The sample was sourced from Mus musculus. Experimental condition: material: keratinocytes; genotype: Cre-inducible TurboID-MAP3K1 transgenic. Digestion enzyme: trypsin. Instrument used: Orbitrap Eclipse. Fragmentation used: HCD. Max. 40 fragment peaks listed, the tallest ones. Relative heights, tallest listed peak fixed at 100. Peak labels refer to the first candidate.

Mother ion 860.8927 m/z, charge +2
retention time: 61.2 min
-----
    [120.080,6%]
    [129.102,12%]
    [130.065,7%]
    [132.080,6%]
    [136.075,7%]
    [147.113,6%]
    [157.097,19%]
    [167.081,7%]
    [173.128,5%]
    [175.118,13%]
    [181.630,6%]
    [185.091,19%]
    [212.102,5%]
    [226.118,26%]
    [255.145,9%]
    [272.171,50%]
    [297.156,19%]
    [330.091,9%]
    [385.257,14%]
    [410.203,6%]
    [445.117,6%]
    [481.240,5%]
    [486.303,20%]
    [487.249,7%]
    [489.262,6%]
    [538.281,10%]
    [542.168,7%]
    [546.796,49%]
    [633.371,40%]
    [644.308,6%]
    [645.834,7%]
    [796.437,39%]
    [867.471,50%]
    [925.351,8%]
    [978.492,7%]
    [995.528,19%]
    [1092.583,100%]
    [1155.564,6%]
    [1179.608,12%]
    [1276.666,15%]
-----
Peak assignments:
175.12 → y_1+
272.17 → y_2+
385.26 → y_3+
486.30 → y_4+
633.37 → y_5+
796.44 → y_6+
867.47 → y_7+
995.53 → y_8+
1092.58 → y_9+
546.80 → y_9++
1179.61 → y_10+
1276.67 → y_11+
330.09 → b_2+
445.12 → b_3+
542.17 → b_4+
925.35 → b_8+
255.15 → y_2-NH3+
489.26 → y_8-H2O++
538.28 → y_9-NH3++
157.10 → int(PS-CO)
167.08 → int(PS-H2O)
185.09 → int(PS)
226.12 → int(PQ)
297.16 → int(PQA)
410.20 → int(PSPQ)
481.24 → int(PSPQA)
644.31 → int(PSPQAY)
120.08 → F immonium
136.08 → Y immonium
Likeliest peptide: C(+39.99)WDPSPQAYFTLPR
Confidence: likely, 75%
Competing matches: -
Observed mass: 1719.771 Da